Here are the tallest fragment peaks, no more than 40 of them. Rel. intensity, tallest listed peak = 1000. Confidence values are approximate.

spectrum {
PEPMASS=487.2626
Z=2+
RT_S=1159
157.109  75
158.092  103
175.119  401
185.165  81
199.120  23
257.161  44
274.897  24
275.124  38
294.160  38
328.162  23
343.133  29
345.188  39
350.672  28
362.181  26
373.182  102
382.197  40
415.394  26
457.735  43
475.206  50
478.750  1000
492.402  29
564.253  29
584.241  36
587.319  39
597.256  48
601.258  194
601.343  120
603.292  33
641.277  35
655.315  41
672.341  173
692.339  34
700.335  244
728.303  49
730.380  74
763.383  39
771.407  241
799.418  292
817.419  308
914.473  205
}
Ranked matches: {"RSEGGNVVR": "99%"}
PTMs: none | Elemental formula: C38H68N16O14 | Explained intensity: 78% | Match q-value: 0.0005 | Neutral mass: 972.511 Da
Interpreted peaks: y1 at 175.119; y6 at 601.343; y7 at 730.380; y8 at 817.419; b3 at 373.182; b6 at 601.258; b7 at 700.335; b7^2 at 350.672; b8 at 799.418; y1-H2O at 157.109; y1-NH3 at 158.092; y2-NH3 at 257.161; b6-NH3 at 584.241; a3 at 345.188; a7 at 672.341; a8 at 771.407; precursor-NH3^2 at 478.750; internal-GGNV at 328.162

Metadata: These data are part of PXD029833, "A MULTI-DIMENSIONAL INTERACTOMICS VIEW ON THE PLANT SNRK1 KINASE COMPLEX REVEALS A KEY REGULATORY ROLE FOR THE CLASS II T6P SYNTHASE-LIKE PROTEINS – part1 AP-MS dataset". Taxon: Arabidopsis thaliana. GSrhino tag affinity purification on IgG magnetic beads from total protein extracts (some with DSP cross-linking or digitonin, or TAP), on-bead or in-solution Trypsin/Lys-C digestion, label-free LC-MS/MS on LTQ Orbitrap Velos or Q Exactive. Proteins were digested with trypsin.